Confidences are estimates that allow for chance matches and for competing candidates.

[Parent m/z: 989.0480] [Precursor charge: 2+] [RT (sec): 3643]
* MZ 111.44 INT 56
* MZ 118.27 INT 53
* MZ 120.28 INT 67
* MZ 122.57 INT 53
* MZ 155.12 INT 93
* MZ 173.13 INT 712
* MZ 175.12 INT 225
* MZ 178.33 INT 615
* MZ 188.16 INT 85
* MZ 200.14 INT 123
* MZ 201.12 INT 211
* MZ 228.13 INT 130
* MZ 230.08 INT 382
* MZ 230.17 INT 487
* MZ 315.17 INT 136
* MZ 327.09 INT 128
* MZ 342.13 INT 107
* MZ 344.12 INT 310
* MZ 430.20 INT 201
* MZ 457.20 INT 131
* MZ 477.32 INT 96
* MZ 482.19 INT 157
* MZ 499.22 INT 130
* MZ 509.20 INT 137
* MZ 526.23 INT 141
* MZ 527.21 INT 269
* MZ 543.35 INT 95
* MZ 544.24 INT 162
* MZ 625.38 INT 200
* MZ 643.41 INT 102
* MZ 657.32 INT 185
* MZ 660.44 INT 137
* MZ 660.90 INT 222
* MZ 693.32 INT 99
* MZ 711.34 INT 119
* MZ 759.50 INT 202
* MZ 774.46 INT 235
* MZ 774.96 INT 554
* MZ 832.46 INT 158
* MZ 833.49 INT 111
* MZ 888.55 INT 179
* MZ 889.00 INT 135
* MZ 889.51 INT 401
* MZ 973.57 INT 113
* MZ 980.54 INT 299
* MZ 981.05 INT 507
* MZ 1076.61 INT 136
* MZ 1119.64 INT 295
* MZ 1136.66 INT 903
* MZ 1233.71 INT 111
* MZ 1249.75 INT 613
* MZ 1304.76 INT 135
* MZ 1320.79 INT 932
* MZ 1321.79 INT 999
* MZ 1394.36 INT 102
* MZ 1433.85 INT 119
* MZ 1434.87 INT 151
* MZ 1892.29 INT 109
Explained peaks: 173.13 -> a2+, 175.12 -> y1+, 200.14 -> IN-CO internal, 201.12 -> b2+, 228.13 -> IN internal, 230.08 -> ND internal, 230.17 -> whole tag, 315.17 -> b3+, 344.12 -> NDN internal, 430.20 -> b4+, 457.20 -> INDN internal, 526.23 -> b5-H2O+, 527.21 -> b5-NH3+, 544.24 -> b5+, 625.38 -> y8++, 643.41 -> y3-NH3+, 657.32 -> b6+, 660.44 -> y3+, 660.90 -> y9++, 711.34 -> b7-NH3+, 759.50 -> y4+, 774.46 -> y11++, 888.55 -> y5+, 889.00 -> y13++, 980.54 -> precursor-NH3++, 981.05 -> precursor-NH3++ M+1, 1119.64 -> y7-NH3+, 1136.66 -> y7+, 1249.75 -> y8+, 1320.79 -> y9+, 1321.79 -> y9+ M+1
Possible identities:
* SINDNIAIFTEVQK(+229.16)R (99%)
Modifications: a TMT 6/10/11-plex tag on K14 | Molecular formula: C84[13C]4H146N23[15N]O27 | Error: -4.0 ppm | Explained intensity: 70% | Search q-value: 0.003 | Protein: Cytoskeleton-associated protein 4 (CKAP4, Q07065) | Residues: 247-261 | Species: Homo sapiens | Measured neutral mass: 1976.081 Da | Order taken from the database: S1-I2, F9-T10, Q13-K14

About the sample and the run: The sample derives from Homo sapiens. Sample conditions: material: cultured cells. The digesting enzyme was trypsin. Instrument: Orbitrap Fusion Lumos, HCD.